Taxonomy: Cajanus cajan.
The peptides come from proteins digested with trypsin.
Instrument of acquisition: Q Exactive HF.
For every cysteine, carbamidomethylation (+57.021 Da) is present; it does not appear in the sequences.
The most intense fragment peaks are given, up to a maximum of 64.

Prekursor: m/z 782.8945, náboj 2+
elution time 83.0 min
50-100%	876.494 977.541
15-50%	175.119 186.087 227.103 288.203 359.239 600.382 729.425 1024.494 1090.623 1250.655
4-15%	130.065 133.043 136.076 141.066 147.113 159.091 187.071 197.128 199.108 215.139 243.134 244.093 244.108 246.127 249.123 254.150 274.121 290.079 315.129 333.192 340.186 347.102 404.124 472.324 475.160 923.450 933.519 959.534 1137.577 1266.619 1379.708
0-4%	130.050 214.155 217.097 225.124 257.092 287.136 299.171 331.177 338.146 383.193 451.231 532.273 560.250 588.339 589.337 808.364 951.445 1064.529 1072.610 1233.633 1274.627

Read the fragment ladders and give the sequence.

The precursor ion (m/z 782.8945, charge 2+) has a neutral mass of 1563.774 Da.

y series | from C-terminus | start H2O + H+ (19.018):
y1 175.119: +156.101 = R
y2 288.203: +113.084 = L/I
y3 359.239: +71.036 = A
y4 472.324: +113.085 = L/I
y5 600.382: +128.058 = Q
y6 729.425: +129.043 = E
y7 876.494: +147.069 = F
y8 977.541: +101.047 = T
y9 1090.623: +113.082 = L/I
y10 1250.655: +160.032 = C(+57.02)
y11 1379.708: +129.053 = E
What remains between the final y ion and the whole peptide (MH+)? 185.07 = a gap that could be A + N, or G + Q

Here is the b series, read from the N-terminus and starting from a proton (1.007):
b(n) 186.087: +185.080 = a gap that could be A + N, or G + Q
b(n) 315.129: +129.042 = E
b(n) 475.160: +160.031 = C(+57.02)

Combined: <gap 185.080>ECLTFEQLALR. These steps give only the mass of each gap. Read L as L or I.

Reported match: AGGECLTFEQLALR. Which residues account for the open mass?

185.080: AGG, 185.080 by calculation
Calculated mass 1563.772 Da; observed 1563.774 Da.

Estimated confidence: 99%
Peaks accounted for: 133.043 = imm. C(cam), 175.119 = y1, 186.087 = b3, 187.071 = internal GE, 197.128 = internal LT-H2O, 215.139 = internal LT, 244.093 = internal GGE, 246.127 = internal CL-CO, 249.123 = internal TF, 274.121 = internal CL, 287.136 = a4, 288.203 = y2, 290.079 = internal EC, 315.129 = b4, 347.102 = internal GEC, 359.239 = y3, 404.124 = internal GGEC, 472.324 = y4, 475.160 = b5, 600.382 = y5, 729.425 = y6, 876.494 = y7, 959.534 = y8-H2O, 977.541 = y8, 1072.610 = y9-H2O, 1090.623 = y9, 1233.633 = y10-NH3, 1250.655 = y10, 1379.708 = y11